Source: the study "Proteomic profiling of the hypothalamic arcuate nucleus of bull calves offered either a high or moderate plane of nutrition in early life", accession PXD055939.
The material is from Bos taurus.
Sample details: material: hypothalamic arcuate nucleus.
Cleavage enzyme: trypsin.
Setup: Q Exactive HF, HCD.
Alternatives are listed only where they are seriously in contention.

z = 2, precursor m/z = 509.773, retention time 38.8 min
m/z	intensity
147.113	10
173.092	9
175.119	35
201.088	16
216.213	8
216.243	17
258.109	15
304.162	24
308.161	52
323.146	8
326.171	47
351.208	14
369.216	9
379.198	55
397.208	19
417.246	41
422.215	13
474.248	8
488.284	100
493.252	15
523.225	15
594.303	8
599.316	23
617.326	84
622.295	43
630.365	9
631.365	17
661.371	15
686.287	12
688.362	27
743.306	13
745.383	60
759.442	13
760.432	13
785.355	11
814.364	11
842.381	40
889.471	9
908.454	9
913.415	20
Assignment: unassigned
A peptide near this m/z would explain some peaks: VGGHAAEYGAEALER, 3+, precursor 510.58. Ions: y1 175.119, y2 304.162, y3 417.246, b5 422.215, y4 488.284, b6 493.252, y5 617.326, b7 622.295, y6 688.362, y7 745.383, b8 785.355, b9 842.381, b10 913.415